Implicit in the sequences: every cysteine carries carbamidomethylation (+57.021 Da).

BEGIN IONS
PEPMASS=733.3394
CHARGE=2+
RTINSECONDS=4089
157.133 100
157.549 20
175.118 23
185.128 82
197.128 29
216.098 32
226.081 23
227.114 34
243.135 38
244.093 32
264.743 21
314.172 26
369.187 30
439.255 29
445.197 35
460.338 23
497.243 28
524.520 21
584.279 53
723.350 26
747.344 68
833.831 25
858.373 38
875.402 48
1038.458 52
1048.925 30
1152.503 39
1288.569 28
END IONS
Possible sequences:
1. ALENYQYSQAAHA, 99%
PTMs: none | Elemental formula: C64H92N18O22 | Calculated monoisotopic mass: 1464.6634 Da | Precursor error: +0.6 ppm | Intensity explained: 70% | Backbone bonds with an ion: 9 of 12 | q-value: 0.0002 | Specificity: one end was not made by the enzyme | Residues the ladder does not order: A1-L2, H12-A13
Matched peaks: 227.114: y2, 369.187: y4, 497.243: y5, 584.279: y6, 747.344: y7, 875.402: y8, 1038.458: y9, 1152.503: y10, 185.128: b2, 314.172: b3, 858.373: y8-NH3, 157.133: a2, 216.098: internal SQ, 226.081: internal EN-H2O, 243.135: internal LE, 244.093: internal EN

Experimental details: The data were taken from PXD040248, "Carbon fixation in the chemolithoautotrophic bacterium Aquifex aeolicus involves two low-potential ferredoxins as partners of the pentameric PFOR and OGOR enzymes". Species sampled: Aquifex aeolicus. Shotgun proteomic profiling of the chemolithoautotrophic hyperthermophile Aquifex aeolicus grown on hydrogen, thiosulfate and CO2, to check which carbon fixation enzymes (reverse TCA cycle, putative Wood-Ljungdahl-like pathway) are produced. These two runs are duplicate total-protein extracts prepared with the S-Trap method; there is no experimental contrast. Sample conditions: strain: VF5; material: cells; medium: SME mineral medium with thiosulfate under H2/CO2; time: late exponential phase; extract: total protein extract (5% SDS), S-Trap digestion. For digestion, trypsin was used. Precursors were fragmented using HCD; instrument: Q Exactive.